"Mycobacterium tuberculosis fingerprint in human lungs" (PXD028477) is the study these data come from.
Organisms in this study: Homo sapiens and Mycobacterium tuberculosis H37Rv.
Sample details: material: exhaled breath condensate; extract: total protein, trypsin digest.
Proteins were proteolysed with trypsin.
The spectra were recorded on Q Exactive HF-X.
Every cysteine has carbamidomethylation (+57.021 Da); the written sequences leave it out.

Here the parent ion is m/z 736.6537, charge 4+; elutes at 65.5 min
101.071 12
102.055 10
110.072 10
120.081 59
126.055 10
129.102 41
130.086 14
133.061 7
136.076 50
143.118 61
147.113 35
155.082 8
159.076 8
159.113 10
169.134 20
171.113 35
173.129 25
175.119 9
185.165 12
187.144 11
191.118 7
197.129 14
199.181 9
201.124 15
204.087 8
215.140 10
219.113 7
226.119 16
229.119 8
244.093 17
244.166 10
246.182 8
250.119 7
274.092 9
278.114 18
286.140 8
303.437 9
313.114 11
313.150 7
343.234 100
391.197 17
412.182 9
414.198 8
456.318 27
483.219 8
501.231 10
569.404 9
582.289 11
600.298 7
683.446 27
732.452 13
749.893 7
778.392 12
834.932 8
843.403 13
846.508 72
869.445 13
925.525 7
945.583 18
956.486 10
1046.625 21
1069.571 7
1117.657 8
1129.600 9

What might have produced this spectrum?
  AVDQSVLLM[Oxidation]RPEAELSAATVYNLLPVK [99%]

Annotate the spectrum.
m/z 147.113: y1
m/z 246.182: y2
m/z 343.234: y3
m/z 456.318: y4
m/z 569.404: y5
m/z 683.446: y6
m/z 846.508: y7
m/z 945.583: y8
m/z 1046.625: y9
m/z 1117.657: y10
m/z 171.113: b2
m/z 286.140: b3
m/z 414.198: b4
m/z 501.231: b5
m/z 600.298: b6
m/z 1129.600: b10
m/z 778.392: b14++
m/z 834.932: b15++
m/z 129.102: y1-H2O
m/z 130.086: y1-NH3
m/z 483.219: b5-H2O
m/z 582.289: b6-H2O
m/z 869.445: b16-H2O++
m/z 143.118: a2
m/z 159.076: internal SA
m/z 169.134: internal PV-CO
m/z 173.129: internal LS-CO
m/z 197.129: internal PV
m/z 201.124: internal LS
m/z 244.093: internal DQ
m/z 250.119: internal YN-CO
m/z 278.114: internal YN
m/z 391.197: internal YNL
m/z 101.071: immonium Q
m/z 102.055: immonium E
m/z 136.076: immonium Y

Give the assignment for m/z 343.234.
Ion: y3. m/z: 343.234. Corresponds to the last 3 residues (PVK), charge 1+.

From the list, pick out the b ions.
b2, b3, b4, b5, b6, b10, b14 and b15.

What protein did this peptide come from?
Alpha-2-macroglobulin (A2M, Q7SIH1, Bos taurus), residues 599 to 625.

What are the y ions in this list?
y1, y2, y3, y4, y5, y6, y7, y8, y9 and y10.